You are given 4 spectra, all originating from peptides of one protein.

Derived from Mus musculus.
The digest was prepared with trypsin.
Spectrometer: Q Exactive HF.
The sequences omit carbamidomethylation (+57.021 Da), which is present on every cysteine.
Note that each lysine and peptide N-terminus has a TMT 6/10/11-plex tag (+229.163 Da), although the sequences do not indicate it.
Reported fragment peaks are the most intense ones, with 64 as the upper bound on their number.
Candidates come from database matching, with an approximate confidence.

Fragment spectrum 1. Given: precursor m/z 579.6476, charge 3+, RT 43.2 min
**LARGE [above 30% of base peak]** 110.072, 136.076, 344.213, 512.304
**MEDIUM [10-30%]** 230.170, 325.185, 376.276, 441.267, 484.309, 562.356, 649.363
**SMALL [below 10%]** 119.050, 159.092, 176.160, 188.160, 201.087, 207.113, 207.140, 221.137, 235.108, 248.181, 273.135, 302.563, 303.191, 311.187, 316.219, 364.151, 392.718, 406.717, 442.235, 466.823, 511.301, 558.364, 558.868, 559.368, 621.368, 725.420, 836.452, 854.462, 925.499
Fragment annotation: 110.072 [imm. H]; 136.076 [imm. Y]; 159.092 [imm. W]; 201.087 [internal AE]; 207.113 [internal YA-CO]; 230.170 [whole tag]; 235.108 [internal YA]; 316.219 [a1+]; 325.185 [b4++]; 344.213 [b1+]; 364.151 [internal YAE]; 376.276 [y1+]; 406.717 [b5++]; 441.267 [b2+]; 442.235 [b6++]; 484.309 [a3+]; 512.304 [b3+]; 562.356 [y2+]; 621.368 [a4+]; 649.363 [b4+]; 725.420 [y3+]; 836.452 [y4-H2O+]; 854.462 [y4+]; 925.499 [y5+]
Peptide matches: {"NPAHYAEYWK": "99%"}

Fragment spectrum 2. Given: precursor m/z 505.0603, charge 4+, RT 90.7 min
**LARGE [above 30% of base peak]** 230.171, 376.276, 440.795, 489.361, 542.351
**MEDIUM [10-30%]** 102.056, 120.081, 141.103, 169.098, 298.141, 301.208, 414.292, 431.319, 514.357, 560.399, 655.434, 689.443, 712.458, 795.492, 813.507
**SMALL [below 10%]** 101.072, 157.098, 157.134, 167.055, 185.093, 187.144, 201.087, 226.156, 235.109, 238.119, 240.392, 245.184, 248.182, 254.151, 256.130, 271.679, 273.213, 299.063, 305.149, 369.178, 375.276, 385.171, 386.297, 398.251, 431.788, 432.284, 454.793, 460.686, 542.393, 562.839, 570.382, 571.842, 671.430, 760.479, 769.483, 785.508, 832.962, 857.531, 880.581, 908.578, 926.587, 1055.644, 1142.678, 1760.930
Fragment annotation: 101.072 [imm. Q]; 102.056 [imm. E]; 120.081 [imm. F]; 141.103 [internal PA-CO]; 157.098 [internal SP-CO]; 169.098 [internal PA]; 185.093 [internal SP]; 201.087 [internal AE]; 230.171 [whole tag]; 235.109 [internal FS]; 238.119 [internal SPA-H2O]; 245.184 [y2++]; 256.130 [internal SPA]; 273.213 [a1+]; 298.141 [internal PAE]; 301.208 [b1+]; 369.178 [internal PAEA]; 376.276 [y1+]; 385.171 [internal SPAE]; 386.297 [a2+]; 414.292 [b2+]; 489.361 [y2+]; 514.357 [a3+]; 542.351 [b3+]; 560.399 [y3+]; 655.434 [b4+]; 671.430 [y4-H2O+]; 689.443 [y4+]; 712.458 [b5+]; 760.479 [y5+]; 785.508 [a6+]; 795.492 [b6-H2O+]; 813.507 [b6+]; 857.531 [y6+]; 908.578 [b7-H2O+]; 926.587 [b7+]; 1055.644 [b8-H2O+]; 1142.678 [b9-H2O+]
Peptide matches: {"ALQLGTLFSPAEALK": "99%"}

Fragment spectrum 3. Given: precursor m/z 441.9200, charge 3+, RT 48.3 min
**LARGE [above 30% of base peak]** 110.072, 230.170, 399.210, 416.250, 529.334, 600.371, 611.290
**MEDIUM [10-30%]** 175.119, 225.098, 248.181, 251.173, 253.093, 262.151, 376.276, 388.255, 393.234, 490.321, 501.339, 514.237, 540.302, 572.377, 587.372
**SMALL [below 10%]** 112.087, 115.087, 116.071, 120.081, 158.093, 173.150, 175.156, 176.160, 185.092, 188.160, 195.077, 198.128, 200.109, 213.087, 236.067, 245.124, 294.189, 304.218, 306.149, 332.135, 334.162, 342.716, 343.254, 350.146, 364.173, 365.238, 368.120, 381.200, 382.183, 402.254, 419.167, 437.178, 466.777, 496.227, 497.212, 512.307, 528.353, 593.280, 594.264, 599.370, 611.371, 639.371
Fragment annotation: 110.072 [imm. H]; 112.087 [imm. R-NH3]; 158.093 [y1-NH3+]; 175.119 [y1+]; 185.092 [internal PD-CO]; 200.109 [y3++]; 213.087 [internal PD]; 225.098 [internal HS]; 230.170 [whole tag]; 245.124 [y2-NH3+]; 253.093 [internal DH]; 262.151 [y2+]; 306.149 [y5++]; 350.146 [internal PDH]; 381.200 [y3-H2O+]; 382.183 [y3-NH3+]; 388.255 [a1+]; 399.210 [y3+]; 416.250 [b1+]; 437.178 [internal PDHS]; 496.227 [y4-H2O+]; 497.212 [y4-NH3+]; 501.339 [a2+]; 514.237 [y4+]; 529.334 [b2+]; 572.377 [a3+]; 593.280 [y5-H2O+]; 594.264 [y5-NH3+]; 600.371 [b3+]; 611.290 [y5+]
Peptide matches: {"WLAIPDHSR": "99%"}

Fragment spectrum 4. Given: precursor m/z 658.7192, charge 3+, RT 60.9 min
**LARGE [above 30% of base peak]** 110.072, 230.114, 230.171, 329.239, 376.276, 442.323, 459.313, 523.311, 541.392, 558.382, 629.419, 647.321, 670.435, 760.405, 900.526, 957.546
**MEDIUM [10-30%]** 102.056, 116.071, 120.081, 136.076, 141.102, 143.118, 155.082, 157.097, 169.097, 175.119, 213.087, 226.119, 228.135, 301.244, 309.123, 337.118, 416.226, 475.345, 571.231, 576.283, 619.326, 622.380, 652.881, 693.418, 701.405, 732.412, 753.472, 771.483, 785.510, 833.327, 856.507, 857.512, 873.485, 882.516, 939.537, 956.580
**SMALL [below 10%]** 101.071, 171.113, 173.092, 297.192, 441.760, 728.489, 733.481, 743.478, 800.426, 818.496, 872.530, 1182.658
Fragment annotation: 102.056 [imm. E]; 226.119 [internal GPA]; 228.135 [internal AGV]; 230.171 [whole tag]; 301.244 [a1+]; 329.239 [b1+]; 376.276 [y1+]; 442.323 [b2+]; 459.313 [y2-CH4SO+]; 523.311 [y2+]; 541.392 [b3+]; 558.382 [y3-CH4SO+]; 622.380 [y3+]; 629.419 [y4-CH4SO+]; 670.435 [b4+]; 693.418 [y4+]; 728.489 [y5-CH4SO+]; 753.472 [b5-H2O+]; 771.483 [b5+]; 785.510 [y6-CH4SO+]; 872.530 [a6+]; 882.516 [b6-H2O+]; 900.526 [b6+]; 939.537 [b7-H2O+]; 957.546 [b7+]; 1182.658 [b10+]
Peptide matches: {"VLVETEGPAGVAVM[Oxidation]K": "99%"}

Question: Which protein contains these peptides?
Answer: Enoyl-CoA delta isomerase 1, mitochondrial (Eci1, P42125).

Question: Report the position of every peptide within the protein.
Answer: VLVETEGPAGVAVMK (34-48), NPAHYAEYWK (104-113), ALQLGTLFSPAEALK (192-206), WLAIPDHSR (230-238).

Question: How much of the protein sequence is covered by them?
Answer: The peptides cover 49 of the 289 residues, i.e. 17%.